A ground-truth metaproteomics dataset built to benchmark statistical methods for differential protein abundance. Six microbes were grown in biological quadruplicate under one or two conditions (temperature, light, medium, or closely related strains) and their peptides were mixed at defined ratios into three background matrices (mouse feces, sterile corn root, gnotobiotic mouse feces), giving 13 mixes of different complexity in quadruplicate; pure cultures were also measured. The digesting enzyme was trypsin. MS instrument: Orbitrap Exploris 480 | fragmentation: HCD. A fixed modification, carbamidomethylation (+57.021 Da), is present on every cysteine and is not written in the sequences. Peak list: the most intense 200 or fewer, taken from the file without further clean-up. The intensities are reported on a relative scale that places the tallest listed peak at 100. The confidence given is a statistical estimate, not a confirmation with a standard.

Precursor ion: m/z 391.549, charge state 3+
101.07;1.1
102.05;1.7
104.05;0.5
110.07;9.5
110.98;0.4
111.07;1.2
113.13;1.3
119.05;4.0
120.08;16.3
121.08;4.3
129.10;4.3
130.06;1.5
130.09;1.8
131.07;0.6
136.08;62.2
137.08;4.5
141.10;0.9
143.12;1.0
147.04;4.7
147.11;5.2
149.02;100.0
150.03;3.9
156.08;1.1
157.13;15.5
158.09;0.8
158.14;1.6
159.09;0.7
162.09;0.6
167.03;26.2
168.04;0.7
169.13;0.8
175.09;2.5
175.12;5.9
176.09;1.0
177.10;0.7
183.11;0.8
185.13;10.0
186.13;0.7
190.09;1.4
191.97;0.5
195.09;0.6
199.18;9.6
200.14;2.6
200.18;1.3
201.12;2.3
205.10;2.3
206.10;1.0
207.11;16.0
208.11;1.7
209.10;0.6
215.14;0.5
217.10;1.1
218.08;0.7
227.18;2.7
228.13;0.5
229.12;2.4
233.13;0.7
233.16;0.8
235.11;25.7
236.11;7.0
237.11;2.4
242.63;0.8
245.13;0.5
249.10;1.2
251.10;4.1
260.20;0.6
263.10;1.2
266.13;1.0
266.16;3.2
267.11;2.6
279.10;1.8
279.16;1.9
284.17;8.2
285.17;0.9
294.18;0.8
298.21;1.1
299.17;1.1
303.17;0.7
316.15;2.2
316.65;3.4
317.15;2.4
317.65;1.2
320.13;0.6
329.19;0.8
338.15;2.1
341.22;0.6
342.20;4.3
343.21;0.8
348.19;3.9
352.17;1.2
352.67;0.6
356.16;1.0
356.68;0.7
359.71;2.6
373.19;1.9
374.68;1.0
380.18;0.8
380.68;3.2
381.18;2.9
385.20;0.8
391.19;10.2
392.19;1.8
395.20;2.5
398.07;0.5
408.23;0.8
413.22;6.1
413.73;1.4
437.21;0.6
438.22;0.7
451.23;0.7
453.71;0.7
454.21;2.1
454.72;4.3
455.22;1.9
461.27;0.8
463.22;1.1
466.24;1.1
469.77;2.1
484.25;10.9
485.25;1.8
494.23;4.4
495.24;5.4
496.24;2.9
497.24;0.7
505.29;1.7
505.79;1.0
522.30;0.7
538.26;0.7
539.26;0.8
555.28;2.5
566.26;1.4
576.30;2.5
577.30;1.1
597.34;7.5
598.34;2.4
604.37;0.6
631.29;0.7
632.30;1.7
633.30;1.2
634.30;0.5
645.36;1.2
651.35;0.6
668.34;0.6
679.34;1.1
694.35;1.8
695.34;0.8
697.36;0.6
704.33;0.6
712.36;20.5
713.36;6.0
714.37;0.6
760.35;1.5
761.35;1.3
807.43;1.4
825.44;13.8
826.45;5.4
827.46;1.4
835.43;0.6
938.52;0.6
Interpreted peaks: 102.05 imm. E, 110.07 imm. H, 111.07 imm. H M+1, 129.10 y1-H2O, 130.09 y1-NH3, 136.08 imm. Y, 137.08 imm. Y M+1, 147.11 y1, 157.13 internal-AL-CO, 158.14 internal-AL-CO M+1, 185.13 internal-AL, 186.13 internal-AL M+1, 199.18 internal-LL-CO, 200.18 internal-LL-CO M+1, 201.12 internal-LD-CO, 207.11 y3^2+, 217.10 b2-H2O, 227.18 internal-LL, 229.12 internal-LD, 235.11 b2, 236.11 b2 M+1, 237.11 b2 M+2, 242.63 y4^2+, 249.10 internal-EH-H2O, 266.16 y2-H2O, 267.11 internal-EH, 284.17 y2, 285.17 y2 M+1, 299.17 y5^2+, 338.15 internal-AEH, 342.20 internal-LLD, 343.21 internal-LLD M+1, 348.19 b3, 356.68 y6^2+, 395.20 y3-H2O, 413.22 y7^2+, 413.73 y7^2+ M+1, 451.23 internal-LAEH, 461.27 b4, 466.24 y4-H2O, 469.77 y8^2+, 484.25 y4, 485.25 y4 M+1, 505.29 y9^2+, 505.79 y9^2+ M+1, 576.30 b5, 577.30 b5 M+1, 597.34 y5, 598.34 y5 M+1, 694.35 y6-H2O, 712.36 y6, 713.36 y6 M+1, 714.37 y6 M+2, 807.43 y7-H2O, 825.44 y7, 826.45 y7 M+1, 827.46 y7 M+2, 938.52 y8
Best match: YALLDLAEHK (very strong, 99%)
Monoisotopic mass: 1171.6237 Da
Cleavages seen: 9 of 9
Residues whose order the peaks leave open: none